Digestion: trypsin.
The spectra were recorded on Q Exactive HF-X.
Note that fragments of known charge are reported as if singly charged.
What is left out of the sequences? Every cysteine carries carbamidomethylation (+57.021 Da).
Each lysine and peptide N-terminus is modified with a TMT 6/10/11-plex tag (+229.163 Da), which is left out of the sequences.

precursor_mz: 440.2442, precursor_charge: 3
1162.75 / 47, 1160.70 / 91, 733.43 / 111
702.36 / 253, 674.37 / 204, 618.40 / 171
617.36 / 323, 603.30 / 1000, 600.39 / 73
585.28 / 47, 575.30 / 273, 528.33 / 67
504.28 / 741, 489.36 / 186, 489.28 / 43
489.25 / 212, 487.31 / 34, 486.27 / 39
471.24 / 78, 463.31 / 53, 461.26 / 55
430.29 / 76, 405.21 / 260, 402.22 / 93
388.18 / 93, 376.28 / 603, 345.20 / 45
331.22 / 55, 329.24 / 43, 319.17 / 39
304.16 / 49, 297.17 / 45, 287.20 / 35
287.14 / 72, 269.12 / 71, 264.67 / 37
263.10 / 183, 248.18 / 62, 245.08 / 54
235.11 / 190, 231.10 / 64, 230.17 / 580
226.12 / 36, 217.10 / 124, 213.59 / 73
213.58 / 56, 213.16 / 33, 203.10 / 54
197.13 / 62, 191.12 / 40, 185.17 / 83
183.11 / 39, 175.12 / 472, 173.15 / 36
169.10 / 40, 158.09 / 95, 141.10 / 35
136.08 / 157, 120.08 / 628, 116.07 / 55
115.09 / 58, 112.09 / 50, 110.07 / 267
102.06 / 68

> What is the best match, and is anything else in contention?
DGSNVIVTER
Conf.: 99%

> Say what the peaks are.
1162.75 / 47 ?, 1160.70 / 91 ?, 733.43 / 111 ?
702.36 / 253 b5+, 674.37 / 204 a5+, 618.40 / 171 ?
617.36 / 323 y5+, 603.30 / 1000 b4+, 600.39 / 73 ?
585.28 / 47 b4-H2O+, 575.30 / 273 a4+, 528.33 / 67 ?
504.28 / 741 y4+, 489.36 / 186 ?, 489.28 / 43 ?
489.25 / 212 b3+, 487.31 / 34 ?, 486.27 / 39 y4-H2O+
471.24 / 78 b3-H2O+, 463.31 / 53 ?, 461.26 / 55 a3+
430.29 / 76 ?, 405.21 / 260 y3+, 402.22 / 93 b2+
388.18 / 93 y3-NH3+, 376.28 / 603 ?, 345.20 / 45 b1+
331.22 / 55 ?, 329.24 / 43 ?, 319.17 / 39 ?
304.16 / 49 y2+, 297.17 / 45 ?, 287.20 / 35 ?
287.14 / 72 y2-NH3+, 269.12 / 71 ?, 264.67 / 37 ?
263.10 / 183 ?, 248.18 / 62 ?, 245.08 / 54 ?
235.11 / 190 ?, 231.10 / 64 internal-TE, 230.17 / 580 whole tag
226.12 / 36 ?, 217.10 / 124 ?, 213.59 / 73 ?
213.58 / 56 ?, 213.16 / 33 internal-VI, 203.10 / 54 internal-TE-CO
197.13 / 62 ?, 191.12 / 40 ?, 185.17 / 83 internal-VI-CO
183.11 / 39 ?, 175.12 / 472 y1+, 173.15 / 36 ?
169.10 / 40 ?, 158.09 / 95 y1-NH3+, 141.10 / 35 ?
136.08 / 157 ?, 120.08 / 628 ?, 116.07 / 55 ?
115.09 / 58 ?, 112.09 / 50 immonium R-NH3, 110.07 / 267 ?
102.06 / 68 immonium E

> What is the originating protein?
Desmoglein-1 (DSG1, Q02413), residues 888 to 897.

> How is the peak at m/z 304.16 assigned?
The m/z 304.16 peak is y2+, meaning the last 2 residues (ER), charge 1+.